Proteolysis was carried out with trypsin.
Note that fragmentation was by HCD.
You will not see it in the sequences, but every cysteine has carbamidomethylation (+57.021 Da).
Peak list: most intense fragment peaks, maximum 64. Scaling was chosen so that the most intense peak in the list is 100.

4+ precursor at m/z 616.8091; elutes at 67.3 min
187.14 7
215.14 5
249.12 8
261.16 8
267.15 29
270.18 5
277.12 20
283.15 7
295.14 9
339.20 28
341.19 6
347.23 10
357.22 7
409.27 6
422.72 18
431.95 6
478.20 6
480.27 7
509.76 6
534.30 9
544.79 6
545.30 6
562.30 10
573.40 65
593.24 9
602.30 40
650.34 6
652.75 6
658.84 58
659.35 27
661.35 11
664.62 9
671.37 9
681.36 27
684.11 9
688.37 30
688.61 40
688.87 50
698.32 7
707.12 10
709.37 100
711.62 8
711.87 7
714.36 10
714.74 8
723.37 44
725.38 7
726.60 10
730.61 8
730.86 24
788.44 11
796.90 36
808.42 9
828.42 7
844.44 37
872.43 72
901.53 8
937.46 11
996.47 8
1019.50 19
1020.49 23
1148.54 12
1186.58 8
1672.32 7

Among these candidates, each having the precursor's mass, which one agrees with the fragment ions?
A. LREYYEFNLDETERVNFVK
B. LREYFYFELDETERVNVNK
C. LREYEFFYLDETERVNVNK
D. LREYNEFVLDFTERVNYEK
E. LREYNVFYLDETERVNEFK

Candidate B, LREYFYFELDETERVNVNK.

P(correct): 0.99
Fragment assignments: [(709.37, "b5"), (872.43, "b6"), (658.84, "y11 2+"), (723.37, "y12 2+"), (602.30, "y10 2+"), (844.44, "a6"), (796.90, "y13 2+"), (1019.50, "b7"), (1148.54, "b8"), (562.30, "b4"), (714.36, "y12-H2O 2+"), (534.30, "a4"), (1186.58, "y10-NH3"), (261.16, "y2"), (480.27, "y8 2+"), (544.79, "y9 2+")]